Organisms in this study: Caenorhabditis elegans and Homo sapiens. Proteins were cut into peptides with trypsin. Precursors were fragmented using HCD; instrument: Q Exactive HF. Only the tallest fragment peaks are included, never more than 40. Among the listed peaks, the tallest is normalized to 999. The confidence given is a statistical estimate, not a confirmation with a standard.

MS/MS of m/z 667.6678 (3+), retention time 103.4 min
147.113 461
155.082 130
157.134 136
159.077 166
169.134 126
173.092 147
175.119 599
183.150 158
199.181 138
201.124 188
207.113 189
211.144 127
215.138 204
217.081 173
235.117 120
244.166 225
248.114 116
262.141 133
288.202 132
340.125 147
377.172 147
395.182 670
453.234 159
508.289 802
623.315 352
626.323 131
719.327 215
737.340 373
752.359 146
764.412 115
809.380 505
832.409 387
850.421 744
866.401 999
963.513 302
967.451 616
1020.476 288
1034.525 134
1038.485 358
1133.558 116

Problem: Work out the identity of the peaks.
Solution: 175.119 (y1 +R); 288.202 (y2 +I); 508.289 (y4 +GY); 623.315 (y5 +D); 752.359 (y6 +E); 809.380 (y7 +G); 866.401 (y8 +G); 967.451 (y9 +T); 1038.485 (y10 +A); 395.182 (b3 +AWH); 737.340 (b7); 850.421 (b8 +I); 963.513 (b9 +I); 1020.476 (y10-18); 1133.558 (y11-18); 377.172 (b3-18); 719.327 (b7-18); 832.409 (b8-18); 155.082 (int AT-18); 159.077 (int GT); 173.092 (int AT); 215.138 (int TI); 235.117 (int HP)

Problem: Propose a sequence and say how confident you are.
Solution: {"AWHPSGTIIATGGEDGYIR": 0.99}

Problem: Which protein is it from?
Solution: Eukaryotic translation initiation factor 3 subunit I (eif-3.I, Q965S8, Caenorhabditis elegans), residues 294 to 312.

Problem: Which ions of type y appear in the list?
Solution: y1, y2, y4, y5, y6, y7, y8, y9 and y10.

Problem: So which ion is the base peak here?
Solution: m/z 866.401 represents y8, namely the last 8 residues (GGEDGYIR), charge 1+.

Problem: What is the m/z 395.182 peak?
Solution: m/z 395.182 is due to b3, that is, the first 3 residues (AWH), charge 1+.